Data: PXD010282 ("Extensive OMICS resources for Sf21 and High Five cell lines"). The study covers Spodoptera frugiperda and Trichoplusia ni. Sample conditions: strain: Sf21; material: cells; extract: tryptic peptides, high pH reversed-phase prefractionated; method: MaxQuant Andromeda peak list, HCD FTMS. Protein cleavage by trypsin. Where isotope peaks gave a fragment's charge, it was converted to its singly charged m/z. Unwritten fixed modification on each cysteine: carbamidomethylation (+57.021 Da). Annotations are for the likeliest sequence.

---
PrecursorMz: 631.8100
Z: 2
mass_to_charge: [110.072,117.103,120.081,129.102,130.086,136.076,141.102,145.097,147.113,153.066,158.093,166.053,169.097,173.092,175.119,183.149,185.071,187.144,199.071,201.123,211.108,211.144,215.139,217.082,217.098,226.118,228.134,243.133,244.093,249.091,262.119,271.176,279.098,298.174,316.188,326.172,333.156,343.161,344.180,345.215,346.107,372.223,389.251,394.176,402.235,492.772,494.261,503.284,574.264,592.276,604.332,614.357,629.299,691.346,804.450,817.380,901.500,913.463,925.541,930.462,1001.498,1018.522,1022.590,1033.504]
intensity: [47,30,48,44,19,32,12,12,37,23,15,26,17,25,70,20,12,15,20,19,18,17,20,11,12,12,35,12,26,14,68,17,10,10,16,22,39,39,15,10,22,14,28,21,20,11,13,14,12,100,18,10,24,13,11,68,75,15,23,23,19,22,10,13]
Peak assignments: imm(F) 120.081; y1-NH3 158.093; y1 175.119; b2 262.119; b3 333.156; y5 629.299; y7 817.380; y8 930.462; y9 1001.498
Call: FNAISTPNENR
Confidence in the match: 99%
Could also be: none in contention
Modifications: none | Explained intensity: 24% | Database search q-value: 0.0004 | Observed mass: 1261.605 Da